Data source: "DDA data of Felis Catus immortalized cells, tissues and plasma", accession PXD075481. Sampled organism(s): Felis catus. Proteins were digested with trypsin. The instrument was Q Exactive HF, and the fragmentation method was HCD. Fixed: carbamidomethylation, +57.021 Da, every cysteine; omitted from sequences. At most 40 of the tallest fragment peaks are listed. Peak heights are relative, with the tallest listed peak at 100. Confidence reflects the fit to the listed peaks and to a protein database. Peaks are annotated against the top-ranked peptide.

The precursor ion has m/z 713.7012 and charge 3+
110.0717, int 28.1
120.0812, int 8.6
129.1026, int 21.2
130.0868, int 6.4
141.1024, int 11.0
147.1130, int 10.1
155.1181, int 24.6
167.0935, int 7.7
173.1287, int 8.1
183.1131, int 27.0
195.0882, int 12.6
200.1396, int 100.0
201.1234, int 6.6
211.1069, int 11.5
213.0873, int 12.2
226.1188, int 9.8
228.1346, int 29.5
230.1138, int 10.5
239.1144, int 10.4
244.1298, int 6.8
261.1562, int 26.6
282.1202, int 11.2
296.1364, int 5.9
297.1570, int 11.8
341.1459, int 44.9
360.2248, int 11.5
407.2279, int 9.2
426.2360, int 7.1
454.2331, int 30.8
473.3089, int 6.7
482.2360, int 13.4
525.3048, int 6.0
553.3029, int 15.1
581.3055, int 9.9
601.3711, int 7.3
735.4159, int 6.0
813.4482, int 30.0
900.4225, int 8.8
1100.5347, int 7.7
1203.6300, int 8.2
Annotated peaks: y6 (735.4159) | y10 (1203.6300) | b2 +TH (239.1144) | b3 +G (296.1364) | immonium H (110.0717) | immonium F (120.0812)
Putative IDs:
- THGMLPGLEPFSHYALNVR, probability 0.60
Precursor neutral mass: 2138.082 Da
Probably co-isolated: NLSLSGHVGFDSLPDQLVNK/3 at m/z 714.04, with y1 (147.1130) | b2 (228.1346) | y2 (261.1562) | y3 (360.2248) | y4 (473.3089) | y5 (601.3711) | y7 (813.4482)